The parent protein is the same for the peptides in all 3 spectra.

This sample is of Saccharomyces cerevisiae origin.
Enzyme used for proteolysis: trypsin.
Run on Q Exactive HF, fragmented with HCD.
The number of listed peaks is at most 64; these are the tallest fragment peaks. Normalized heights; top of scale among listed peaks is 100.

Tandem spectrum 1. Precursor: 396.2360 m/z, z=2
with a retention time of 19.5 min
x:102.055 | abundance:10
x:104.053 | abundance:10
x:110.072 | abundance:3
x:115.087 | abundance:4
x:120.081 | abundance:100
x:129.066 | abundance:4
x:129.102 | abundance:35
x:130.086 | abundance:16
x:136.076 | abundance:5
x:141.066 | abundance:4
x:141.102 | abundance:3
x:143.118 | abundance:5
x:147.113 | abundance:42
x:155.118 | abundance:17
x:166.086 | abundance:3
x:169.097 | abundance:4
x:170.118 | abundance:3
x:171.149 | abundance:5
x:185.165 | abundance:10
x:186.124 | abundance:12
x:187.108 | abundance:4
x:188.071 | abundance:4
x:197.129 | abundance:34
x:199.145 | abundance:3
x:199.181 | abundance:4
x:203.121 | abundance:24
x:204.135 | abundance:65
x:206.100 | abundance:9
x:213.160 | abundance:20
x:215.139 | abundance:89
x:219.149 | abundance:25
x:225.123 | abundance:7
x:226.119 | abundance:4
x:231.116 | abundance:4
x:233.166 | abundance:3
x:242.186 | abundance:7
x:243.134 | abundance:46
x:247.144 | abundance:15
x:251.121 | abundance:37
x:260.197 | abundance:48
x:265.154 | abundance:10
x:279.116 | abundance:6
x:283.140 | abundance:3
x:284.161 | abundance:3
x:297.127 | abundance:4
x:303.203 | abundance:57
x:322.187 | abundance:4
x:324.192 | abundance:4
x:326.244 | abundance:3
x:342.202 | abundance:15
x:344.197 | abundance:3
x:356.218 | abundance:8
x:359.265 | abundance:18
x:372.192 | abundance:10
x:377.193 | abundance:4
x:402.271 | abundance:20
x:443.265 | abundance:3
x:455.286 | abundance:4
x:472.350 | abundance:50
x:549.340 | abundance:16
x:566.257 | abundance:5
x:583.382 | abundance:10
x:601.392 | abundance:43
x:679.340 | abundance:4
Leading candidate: ELFVVGK (99%)
Annotation: 102.06: a1, 120.08: imm(F), 129.10: y1-H2O, 130.09: y1-NH3, 147.11: y1, 171.15: int VV-CO, 186.12: y2-H2O, 187.11: y2-NH3, 199.15: int VV, 204.14: y2, 215.14: a2, 219.15: int FV-CO, 225.12: b2-H2O, 243.13: b2, 247.14: int FV, 303.20: y3, 372.19: b3-H2O, 402.27: y4, 549.34: y5

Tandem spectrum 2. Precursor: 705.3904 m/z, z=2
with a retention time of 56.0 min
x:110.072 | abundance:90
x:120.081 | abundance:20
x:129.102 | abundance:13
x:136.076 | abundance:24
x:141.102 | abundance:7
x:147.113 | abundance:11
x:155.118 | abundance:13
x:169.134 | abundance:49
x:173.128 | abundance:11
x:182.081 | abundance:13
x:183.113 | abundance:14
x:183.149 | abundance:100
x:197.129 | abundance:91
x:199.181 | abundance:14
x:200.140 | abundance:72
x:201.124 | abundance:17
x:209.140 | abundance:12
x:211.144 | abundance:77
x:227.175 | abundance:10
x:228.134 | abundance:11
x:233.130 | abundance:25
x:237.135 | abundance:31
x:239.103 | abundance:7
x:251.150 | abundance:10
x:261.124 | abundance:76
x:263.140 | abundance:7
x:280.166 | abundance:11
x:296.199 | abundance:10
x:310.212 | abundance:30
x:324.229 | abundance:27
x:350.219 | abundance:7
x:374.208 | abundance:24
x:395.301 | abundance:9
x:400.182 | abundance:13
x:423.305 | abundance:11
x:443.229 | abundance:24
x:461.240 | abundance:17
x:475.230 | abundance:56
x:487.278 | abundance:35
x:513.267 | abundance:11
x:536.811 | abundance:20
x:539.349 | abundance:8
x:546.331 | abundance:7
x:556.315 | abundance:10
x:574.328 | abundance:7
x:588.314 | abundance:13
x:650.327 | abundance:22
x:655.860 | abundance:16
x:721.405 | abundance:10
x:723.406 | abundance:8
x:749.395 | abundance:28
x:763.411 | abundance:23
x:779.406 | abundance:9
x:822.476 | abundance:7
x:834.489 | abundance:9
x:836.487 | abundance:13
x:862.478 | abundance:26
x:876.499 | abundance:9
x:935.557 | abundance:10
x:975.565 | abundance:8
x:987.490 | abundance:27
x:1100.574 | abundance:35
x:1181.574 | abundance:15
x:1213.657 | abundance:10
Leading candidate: VPILGNDIIHVGY (99%)
Annotation: 110.07: imm(H), 136.08: imm(Y), 169.13: a2, 182.08: y1, 197.13: b2, 239.10: y2, 310.21: b3, 324.23: int PIL, 350.22: int IHV, 400.18: int LGND, 475.23: y4, 536.81: b10²⁺, 588.31: y5, 655.86: y12²⁺, 822.48: b8, 935.56: b9, 987.49: y9, 1100.57: y10, 1213.66: y11

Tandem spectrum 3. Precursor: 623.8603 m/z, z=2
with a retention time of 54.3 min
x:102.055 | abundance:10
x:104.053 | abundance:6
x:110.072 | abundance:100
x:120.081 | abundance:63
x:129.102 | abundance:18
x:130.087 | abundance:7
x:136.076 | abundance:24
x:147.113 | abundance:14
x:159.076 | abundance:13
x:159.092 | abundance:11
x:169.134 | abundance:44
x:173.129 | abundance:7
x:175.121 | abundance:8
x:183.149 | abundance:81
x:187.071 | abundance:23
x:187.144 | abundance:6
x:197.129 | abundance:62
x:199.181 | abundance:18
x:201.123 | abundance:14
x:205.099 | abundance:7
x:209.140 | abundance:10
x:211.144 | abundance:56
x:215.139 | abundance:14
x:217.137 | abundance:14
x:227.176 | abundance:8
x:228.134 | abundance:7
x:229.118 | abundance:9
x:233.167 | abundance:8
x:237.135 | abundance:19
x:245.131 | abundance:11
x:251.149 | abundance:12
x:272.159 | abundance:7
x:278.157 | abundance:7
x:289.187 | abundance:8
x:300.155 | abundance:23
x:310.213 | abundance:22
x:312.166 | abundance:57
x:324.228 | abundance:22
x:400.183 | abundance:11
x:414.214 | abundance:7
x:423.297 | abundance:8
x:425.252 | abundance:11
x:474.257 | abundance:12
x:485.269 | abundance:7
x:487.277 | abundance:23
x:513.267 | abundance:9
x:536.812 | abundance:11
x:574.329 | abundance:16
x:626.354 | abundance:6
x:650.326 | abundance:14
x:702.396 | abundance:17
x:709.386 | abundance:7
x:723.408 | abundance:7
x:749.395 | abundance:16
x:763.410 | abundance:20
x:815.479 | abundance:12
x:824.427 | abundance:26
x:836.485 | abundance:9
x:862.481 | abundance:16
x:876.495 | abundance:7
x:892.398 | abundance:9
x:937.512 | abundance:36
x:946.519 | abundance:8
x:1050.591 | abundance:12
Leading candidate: VPILGNDIIHVG (99%)
Annotation: 110.07: imm(H), 169.13: a2, 197.13: b2, 310.21: b3, 312.17: y3, 324.23: int PIL, 400.18: int LGND, 423.30: b4, 425.25: y4, 536.81: b10²⁺, 574.33: y11²⁺, 709.39: b7, 749.40: y7-H2O, 824.43: y8, 937.51: y9, 1050.59: y10

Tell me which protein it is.
Pentafunctional AROM polypeptide (ARO1, P08566).